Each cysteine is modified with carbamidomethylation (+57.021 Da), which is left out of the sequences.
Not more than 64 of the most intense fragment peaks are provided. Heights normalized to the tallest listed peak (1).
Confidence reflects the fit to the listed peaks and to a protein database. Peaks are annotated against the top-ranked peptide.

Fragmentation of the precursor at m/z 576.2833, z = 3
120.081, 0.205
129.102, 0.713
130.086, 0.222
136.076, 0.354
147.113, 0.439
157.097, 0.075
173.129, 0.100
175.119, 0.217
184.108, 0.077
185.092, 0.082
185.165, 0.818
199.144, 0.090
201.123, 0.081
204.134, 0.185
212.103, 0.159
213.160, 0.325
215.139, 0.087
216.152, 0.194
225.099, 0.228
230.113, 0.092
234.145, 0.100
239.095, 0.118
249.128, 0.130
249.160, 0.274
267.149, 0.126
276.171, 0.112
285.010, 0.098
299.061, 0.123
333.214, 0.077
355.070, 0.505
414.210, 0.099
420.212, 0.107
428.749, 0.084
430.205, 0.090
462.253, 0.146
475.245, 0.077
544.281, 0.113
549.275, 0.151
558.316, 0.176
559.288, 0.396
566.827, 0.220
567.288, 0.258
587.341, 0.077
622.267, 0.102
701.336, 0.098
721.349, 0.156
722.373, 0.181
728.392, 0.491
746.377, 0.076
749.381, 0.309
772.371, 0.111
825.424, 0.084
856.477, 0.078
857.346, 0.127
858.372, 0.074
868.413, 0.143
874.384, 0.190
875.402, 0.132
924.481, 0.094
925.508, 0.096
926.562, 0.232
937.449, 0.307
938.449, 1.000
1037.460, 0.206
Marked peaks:
m/z 129.102: y1-H2O
m/z 130.086: y1-NH3
m/z 136.076: Imm-Y
m/z 147.113: y1
m/z 184.108: a2
m/z 201.123: y2-NH3
m/z 212.103: b2
m/z 414.210: b7^2
m/z 462.253: b4
m/z 701.336: y7
m/z 749.381: y14-H2O^2
m/z 772.371: y8
m/z 937.449: b8-H2O
m/z 938.449: b8-NH3
ID: [Delta:H(2)C(2)]-NAIHTYTQAGSHMAAK (35%); else something unlisted (65%)

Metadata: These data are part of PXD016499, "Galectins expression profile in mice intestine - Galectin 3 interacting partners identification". Sample source (organism): Mus musculus. Jejunum enterocyte lysates (Triton X-100/NP40); lactose-agarose pull-down with on-bead trypsin/LysC digestion, or Gal3-His Ni-NTA pull-down, SDS-PAGE band, in-gel digestion, StageTip desalting; nanoLC-MS/MS on Q Exactive HF-X or Orbitrap Fusion. Sample conditions: strain: C57BL/6; material: jejunum enterocytes. The proteins underwent trypsin digestion. MS2 fragmentation method: HCD.